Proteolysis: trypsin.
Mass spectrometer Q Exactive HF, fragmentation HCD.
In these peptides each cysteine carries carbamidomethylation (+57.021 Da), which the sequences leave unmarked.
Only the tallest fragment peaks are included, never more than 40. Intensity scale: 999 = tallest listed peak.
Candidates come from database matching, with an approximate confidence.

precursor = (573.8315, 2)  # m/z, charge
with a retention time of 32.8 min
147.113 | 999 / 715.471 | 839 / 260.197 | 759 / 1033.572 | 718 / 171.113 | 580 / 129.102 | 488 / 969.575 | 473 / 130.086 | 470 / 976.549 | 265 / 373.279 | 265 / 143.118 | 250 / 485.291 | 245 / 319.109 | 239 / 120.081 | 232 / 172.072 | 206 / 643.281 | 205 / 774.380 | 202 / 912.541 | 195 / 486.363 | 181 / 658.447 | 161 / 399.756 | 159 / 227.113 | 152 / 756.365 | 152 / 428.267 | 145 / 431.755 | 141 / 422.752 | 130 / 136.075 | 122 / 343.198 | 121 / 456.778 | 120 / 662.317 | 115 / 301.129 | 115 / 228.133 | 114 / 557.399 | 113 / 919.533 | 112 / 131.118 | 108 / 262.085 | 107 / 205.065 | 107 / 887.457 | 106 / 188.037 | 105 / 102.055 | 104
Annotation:
m/z 147.113: y1 +K
m/z 260.197: y2 +L
m/z 373.279: y3 +I
m/z 486.363: y4 +L
m/z 557.399: y5 +A
m/z 658.447: y6 +T
m/z 715.471: y7 +G
m/z 431.755: y8(2+) +M[Oxidation]
m/z 919.533: y9 +G
m/z 976.549: y10 +G
m/z 1033.572: y11 +G
m/z 171.113: b2 +IG
m/z 228.133: b3 +G
m/z 774.380: b9
m/z 887.457: b10 +I
m/z 129.102: y1-18
m/z 130.086: y1-17
m/z 399.756: y8-64(2+)
m/z 422.752: y8-18(2+)
m/z 969.575: y11-64
m/z 643.281: b8-18
m/z 756.365: b9-18
m/z 143.118: a2
m/z 172.072: internal-GGG
m/z 205.065: internal-GM[Oxidation]
m/z 262.085: internal-GGM[Oxidation]
m/z 319.109: internal-GGGM[Oxidation]
m/z 343.198: internal-GTAL
Potential peptides:
1. IGGGM[Oxidation]GTALILK (0.99)
Elemental formula: C50H91N13O15S; Share of listed intensity explained: 83%; Cleavages seen: 11 of 11; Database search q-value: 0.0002; Observed mass: 1145.648 Da